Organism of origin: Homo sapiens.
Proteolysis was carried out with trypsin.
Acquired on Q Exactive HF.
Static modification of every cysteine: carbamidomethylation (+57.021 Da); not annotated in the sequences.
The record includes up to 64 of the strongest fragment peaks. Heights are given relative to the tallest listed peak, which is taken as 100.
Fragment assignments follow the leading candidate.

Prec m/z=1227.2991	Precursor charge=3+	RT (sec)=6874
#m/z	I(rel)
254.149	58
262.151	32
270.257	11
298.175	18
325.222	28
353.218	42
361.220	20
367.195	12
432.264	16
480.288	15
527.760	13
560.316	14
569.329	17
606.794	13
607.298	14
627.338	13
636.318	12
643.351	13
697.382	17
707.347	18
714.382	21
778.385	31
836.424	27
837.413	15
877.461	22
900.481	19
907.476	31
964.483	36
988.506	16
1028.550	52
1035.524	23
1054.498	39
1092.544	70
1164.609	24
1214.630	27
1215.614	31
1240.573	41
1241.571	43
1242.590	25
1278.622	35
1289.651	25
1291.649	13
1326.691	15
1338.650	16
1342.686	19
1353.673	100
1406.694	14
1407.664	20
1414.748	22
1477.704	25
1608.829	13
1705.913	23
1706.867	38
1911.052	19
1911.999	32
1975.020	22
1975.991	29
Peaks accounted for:
- int PGV, 254.15
- y2+, 262.15
- int PLS, 298.18
- int PGVV, 353.22
- y3+, 361.22
- y4+, 432.26
- b10++, 527.76
- y5+, 560.32
- int PLSSLA, 569.33
- b6+, 636.32
- y6-CH4SO+, 643.35
- y6+, 707.35
- y7+, 778.39
- b8+, 836.42
- y8+, 877.46
- b9+, 907.48
- y9+, 964.48
- y20-H2O++, 1028.55
- y10+, 1035.52
- b10+, 1054.50
- y11+, 1092.54
- y12-CH4SO+, 1214.63
- b11+, 1240.57
- b11+ iso1, 1241.57
- y12+, 1278.62
- y13-CH4SO+, 1342.69
- b12+, 1353.67
- y13+, 1406.69
- y14+, 1477.70
- y19+, 1975.02
Candidate: ALEQGHTVAM[Oxidation]WIPGVVPLSSLAQWGASVAM[Oxidation]QAVSR - 0.99
Mass error: +2.8 ppm; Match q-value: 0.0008; Protein's organism: Homo sapiens; Order taken from the database: A1-H6, T7-V8, P13-V16, P17-L21, S34-R35